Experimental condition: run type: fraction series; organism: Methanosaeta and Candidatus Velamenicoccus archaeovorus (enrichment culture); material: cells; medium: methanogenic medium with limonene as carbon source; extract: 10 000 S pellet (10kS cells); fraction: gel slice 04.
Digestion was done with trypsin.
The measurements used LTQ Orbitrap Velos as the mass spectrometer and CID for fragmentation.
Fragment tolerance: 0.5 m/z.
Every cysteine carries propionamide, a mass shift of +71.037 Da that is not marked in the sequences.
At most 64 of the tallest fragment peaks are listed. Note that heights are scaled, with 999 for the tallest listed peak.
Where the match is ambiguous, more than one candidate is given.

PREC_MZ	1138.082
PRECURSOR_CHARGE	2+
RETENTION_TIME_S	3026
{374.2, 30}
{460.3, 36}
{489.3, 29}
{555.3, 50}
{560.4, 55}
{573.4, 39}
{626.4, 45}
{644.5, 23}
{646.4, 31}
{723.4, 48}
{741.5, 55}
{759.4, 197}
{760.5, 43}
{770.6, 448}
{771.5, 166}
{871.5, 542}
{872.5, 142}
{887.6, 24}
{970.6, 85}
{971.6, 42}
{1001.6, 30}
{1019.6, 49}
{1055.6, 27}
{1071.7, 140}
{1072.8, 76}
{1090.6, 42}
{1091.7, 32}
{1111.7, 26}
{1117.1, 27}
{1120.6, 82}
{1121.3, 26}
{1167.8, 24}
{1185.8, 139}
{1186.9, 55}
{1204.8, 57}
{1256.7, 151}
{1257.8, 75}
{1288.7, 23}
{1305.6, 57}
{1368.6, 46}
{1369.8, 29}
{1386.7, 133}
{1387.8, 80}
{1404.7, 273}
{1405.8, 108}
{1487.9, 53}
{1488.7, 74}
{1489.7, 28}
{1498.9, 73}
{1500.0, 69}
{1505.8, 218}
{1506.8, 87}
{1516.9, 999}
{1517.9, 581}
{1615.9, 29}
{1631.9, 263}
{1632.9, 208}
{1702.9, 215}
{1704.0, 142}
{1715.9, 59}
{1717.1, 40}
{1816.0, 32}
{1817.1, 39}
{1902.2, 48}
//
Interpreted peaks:
374.2  y_4
489.3  y_5 +D
560.4  y_6 +A
770.6  y_8 +PI
871.5  y_9 +T
970.6  y_10 +V
1071.7  y_11 +T
1185.8  y_12 +N
1256.7  y_13 +A
1516.9  y_15 +PY
1631.9  y_16 +D
1702.9  y_17 +A
1816.0  y_18 +I
460.3  b_5
573.4  b_6 +I
644.5  b_7 +A
759.4  b_8 +D
1019.6  b_10 +PY
1090.6  b_11 +A
1204.8  b_12 +N
1305.6  b_13 +T
1404.7  b_14 +V
1505.8  b_15 +T
1715.9  b_17 +PI
1167.8  y_12-H2O
1498.9  y_15-H2O
555.3  b_6-H2O
626.4  b_7-H2O
741.5  b_8-H2O
1001.6  b_10-H2O
1288.7  b_13-NH3
1386.7  b_14-H2O
1487.9  b_15-H2O
1488.7  b_15-NH3
760.5  b_8 iso1
771.5  y_8 iso1
872.5  y_9 iso1
971.6  y_10 iso1
1072.8  y_11 iso1
1091.7  b_11 iso1
1186.9  y_12 iso1
1257.8  y_13 iso1
1405.8  b_14 iso1
1489.7  b_15-NH3 iso1
1500.0  y_15-H2O iso1
1506.8  b_15 iso1
1517.9  y_15 iso1
1632.9  y_16 iso1
1704.0  y_17 iso1
1717.1  b_17 iso1
1817.1  y_18 iso1
Interpretation: LTSSAIADPYANTVTPIADGAAR - 99%
Modified residues: none
Formula: C98H159N27O35
Cleavages seen: 13 of 22
Stretches of unproven order: L1-A5, P9-Y10, P16-I17, G20-R23